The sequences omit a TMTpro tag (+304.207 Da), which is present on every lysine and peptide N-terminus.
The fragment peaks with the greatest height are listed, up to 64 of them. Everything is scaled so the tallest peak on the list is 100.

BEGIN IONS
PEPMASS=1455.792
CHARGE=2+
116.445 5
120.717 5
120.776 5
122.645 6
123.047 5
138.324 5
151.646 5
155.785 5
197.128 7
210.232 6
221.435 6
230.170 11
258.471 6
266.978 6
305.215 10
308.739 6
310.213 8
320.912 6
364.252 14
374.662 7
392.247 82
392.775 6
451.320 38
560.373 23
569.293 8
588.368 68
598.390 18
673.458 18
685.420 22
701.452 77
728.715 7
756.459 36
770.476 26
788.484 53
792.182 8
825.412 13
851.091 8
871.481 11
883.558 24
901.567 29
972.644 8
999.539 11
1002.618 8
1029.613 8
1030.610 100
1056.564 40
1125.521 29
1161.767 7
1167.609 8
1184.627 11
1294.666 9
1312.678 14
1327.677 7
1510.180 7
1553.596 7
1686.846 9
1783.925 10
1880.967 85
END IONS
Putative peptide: SPVISIEPPSSTVQQGQDASFK
Assignment confidence: 99%
Modified residues: only the fixed ones | Molecular formula: C116[13C]14H210N28[15N]4O42 | Calculated mass: 2909.5631 Da | Intensity explained: 79% | Backbone bonds with an ion: 16 of 21 | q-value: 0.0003 | Organism: Mus musculus
Ion assignments: 451.320 -> y1 | 598.390 -> y2 | 685.420 -> y3 | 756.459 -> y4 | 871.481 -> y5 | 999.539 -> y6 | 1056.564 -> y7 | 1184.627 -> y8 | 1312.678 -> y9 | 1783.925 -> y14 | 1880.967 -> y15 | 392.247 -> b1 | 588.368 -> b3 | 701.452 -> b4 | 788.484 -> b5 | 901.567 -> b6 | 1030.610 -> b7 | 1294.666 -> y9-H2O | 770.476 -> b5-H2O | 883.558 -> b6-H2O | 364.252 -> a1 | 560.373 -> a3 | 673.458 -> a4 | 1002.618 -> a7 | 197.128 -> int PV | 310.213 -> int PVI | 569.293 -> int PPSSTV | 305.215 -> cleaved tag

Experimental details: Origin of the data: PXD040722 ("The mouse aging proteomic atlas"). Material from Mus musculus was analysed. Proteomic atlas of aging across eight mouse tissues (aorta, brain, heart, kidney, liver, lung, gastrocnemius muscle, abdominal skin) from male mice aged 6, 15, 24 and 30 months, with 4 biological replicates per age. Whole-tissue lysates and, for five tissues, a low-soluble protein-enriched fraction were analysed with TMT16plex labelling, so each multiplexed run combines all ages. Sample conditions: strain: C57BL/6J; genotype: wild type; mixed in run: ages 6, 15, 24 and 30 months. The protease used was trypsin. MS/MS acquired on Orbitrap Fusion Lumos.